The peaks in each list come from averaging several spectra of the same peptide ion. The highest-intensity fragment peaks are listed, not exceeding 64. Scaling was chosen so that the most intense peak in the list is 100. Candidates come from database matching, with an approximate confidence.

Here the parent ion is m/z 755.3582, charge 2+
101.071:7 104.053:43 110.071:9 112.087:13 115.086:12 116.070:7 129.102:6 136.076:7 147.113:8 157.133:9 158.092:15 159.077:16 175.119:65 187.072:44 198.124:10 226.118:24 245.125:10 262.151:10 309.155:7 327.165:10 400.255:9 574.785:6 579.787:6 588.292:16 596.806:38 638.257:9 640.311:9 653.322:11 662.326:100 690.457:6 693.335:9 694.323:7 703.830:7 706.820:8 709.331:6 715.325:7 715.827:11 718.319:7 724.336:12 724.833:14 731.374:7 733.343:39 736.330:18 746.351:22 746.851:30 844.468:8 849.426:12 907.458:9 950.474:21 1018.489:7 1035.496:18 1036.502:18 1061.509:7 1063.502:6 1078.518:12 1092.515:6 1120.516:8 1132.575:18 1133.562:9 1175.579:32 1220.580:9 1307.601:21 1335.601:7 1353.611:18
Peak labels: y1 +R (175.119), y2 +S (262.151), y8 (731.374), y9 +I (844.468), b11 (1063.502), b12 +G (1120.516), b14 +QS (1335.601), y1-NH3 (158.092), y2-NH3 (245.125), a11 (1035.496), a12 (1092.515), a14 (1307.601), precursor-H2O²⁺ (746.351), precursor-NH3²⁺ (746.851), internal-PQT-H2O (309.155), internal-PQT (327.165), imm Q (101.071), imm M (104.053), imm R-NH3 (112.087), a11 13C (1036.502)
Sequence: GEMPQTIGGGIGQSR and a sodium ion in place of a proton (+21.982 Da), position not fixed by the fragments - 0.90

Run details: Sample source (organism): Escherichia coli. Fragmentation mode: HCD.